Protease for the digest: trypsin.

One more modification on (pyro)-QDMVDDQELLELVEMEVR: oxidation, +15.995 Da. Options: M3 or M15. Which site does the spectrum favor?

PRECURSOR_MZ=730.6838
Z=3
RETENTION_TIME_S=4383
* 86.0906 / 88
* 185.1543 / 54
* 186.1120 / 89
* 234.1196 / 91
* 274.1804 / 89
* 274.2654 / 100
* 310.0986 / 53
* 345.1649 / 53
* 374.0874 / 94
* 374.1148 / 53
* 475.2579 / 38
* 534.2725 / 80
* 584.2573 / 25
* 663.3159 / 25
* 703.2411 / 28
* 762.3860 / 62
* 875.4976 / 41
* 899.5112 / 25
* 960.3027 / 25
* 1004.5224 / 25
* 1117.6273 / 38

Localized to M3: (pyro)-QDM(ox)VDDQELLELVEMEVR. The ions b3 at 374.1148, y4 at 534.2725 and y6 at 762.3860 fit M3 and not M15.

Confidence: confident
What each peak is:
y2	274.1804
b3	374.1148
y4	534.2725
y5	663.3159
b6	703.2411
y6	762.3860
y7	875.4976
b8	960.3027
y8	1004.5224
y9	1117.6273